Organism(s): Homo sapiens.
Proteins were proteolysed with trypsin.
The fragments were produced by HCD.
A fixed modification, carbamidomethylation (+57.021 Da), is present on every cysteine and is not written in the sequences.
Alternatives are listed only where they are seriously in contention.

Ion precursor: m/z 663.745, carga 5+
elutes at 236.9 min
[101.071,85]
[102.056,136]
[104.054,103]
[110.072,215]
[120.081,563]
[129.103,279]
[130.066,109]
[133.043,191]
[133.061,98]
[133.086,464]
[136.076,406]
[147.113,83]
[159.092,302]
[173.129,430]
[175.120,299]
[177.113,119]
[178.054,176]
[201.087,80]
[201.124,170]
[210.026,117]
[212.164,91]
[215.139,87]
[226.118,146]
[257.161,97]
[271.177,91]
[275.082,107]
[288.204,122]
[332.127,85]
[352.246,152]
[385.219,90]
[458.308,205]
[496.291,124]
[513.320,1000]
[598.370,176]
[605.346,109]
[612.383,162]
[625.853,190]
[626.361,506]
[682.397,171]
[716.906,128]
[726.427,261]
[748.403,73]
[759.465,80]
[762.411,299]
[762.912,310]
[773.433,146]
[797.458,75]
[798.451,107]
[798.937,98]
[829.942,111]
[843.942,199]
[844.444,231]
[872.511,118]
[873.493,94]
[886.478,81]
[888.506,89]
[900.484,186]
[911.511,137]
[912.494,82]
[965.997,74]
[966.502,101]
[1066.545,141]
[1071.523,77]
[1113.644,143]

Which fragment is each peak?
y1 +R = 175.120; y2 +I = 288.204; y4 +PQ = 513.320; y4 2+ = 257.161; y5 +V = 612.383; y6 +N = 726.427; y7 +A = 797.458; y8 +N = 911.511; y9 +C = 1071.523; b3 +RLD = 385.219; b6 +AGL = 626.361; b7 +F = 773.433; b8 +V = 872.511; b10 +LQ = 1113.644; b11 2+ +H = 625.853; b12 2+ +I = 682.397; b13 2+ +C = 762.411; b14 2+ +Y = 843.942; b15 2+ +I = 900.484; b16 2+ +M = 965.997; y2-NH3 = 271.177; y4-NH3 = 496.291; a6 = 598.370; int. AE = 201.087; int. PQ = 226.118; int. CN = 275.082; int. MAE = 332.127; imm Q = 101.071; imm E = 102.056; imm M = 104.054; imm H = 110.072; imm F = 120.081; imm C(cam) = 133.043; imm Y = 136.076; b13 2+ isotope = 762.912; b14 2+ isotope = 844.444; b16 2+ isotope = 966.502

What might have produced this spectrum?
RLDAGLFVLQHICYIMAEICNANVPQIR
Reliability: 0.99
Runners-up: none

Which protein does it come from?
Beta-catenin-like protein 1 (CTNNBL1, Q8WYA6), residues 485 to 512.

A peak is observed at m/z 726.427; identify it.
m/z 726.427 corresponds to y6, i.e. the last 6 residues (NVPQIR), charge 1+.

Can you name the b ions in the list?
b3, b6, b7, b8, b10, b11, b12, b13, b14, b15 and b16.

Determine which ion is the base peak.
m/z: 513.320 | Ion: y4 | Description: the last 4 residues (PQIR), charge 1+